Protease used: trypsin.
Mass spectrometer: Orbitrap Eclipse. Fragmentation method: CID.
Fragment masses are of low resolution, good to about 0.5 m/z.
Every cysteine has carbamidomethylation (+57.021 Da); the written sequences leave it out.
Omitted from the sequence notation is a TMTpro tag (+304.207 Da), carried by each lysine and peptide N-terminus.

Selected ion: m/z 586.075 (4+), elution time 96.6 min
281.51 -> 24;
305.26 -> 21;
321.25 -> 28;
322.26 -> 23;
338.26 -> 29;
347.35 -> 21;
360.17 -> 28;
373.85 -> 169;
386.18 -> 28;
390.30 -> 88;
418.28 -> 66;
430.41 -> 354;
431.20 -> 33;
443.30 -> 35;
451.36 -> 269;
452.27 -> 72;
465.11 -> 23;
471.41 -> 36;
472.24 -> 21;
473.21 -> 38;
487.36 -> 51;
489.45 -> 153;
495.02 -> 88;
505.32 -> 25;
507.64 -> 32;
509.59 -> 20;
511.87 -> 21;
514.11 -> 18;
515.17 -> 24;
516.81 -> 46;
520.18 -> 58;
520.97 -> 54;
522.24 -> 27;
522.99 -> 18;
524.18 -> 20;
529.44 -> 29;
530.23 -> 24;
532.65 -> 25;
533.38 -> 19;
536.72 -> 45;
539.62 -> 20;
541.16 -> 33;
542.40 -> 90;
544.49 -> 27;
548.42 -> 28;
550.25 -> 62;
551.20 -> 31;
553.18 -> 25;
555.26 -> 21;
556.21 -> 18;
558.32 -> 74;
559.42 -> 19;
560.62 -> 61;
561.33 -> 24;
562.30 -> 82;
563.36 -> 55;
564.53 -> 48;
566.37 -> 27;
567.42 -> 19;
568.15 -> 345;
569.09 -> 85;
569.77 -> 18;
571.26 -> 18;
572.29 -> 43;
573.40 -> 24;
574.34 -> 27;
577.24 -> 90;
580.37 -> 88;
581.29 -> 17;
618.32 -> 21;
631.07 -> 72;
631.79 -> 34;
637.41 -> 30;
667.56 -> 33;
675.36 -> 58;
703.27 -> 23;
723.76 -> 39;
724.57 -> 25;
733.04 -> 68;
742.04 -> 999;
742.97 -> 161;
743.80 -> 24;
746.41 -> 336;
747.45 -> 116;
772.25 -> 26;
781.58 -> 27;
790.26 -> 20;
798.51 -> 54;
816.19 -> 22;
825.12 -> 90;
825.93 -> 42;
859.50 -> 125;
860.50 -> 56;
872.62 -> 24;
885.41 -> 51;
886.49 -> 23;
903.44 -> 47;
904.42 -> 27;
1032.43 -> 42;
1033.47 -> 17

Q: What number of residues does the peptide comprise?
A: 16 amino acid residues.

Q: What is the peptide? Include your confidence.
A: AELGALPDDFIDSLEK - confident, 99%

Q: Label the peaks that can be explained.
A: 742.04 y10++, 430.41 b6++, 746.41 b5, 451.36 y1, 373.85 b5++, 859.50 b6, 747.45 b5 iso1, 825.12 b13++ or y12-H2O++, 580.37 y2, 562.30 y2-H2O, 452.27 y1 iso1, 860.50 b6 iso1, 505.32 b2, 618.32 b3, 581.29 y2 iso1

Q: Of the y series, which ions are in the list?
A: y1, y2 and y10.

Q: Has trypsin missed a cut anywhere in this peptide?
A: No.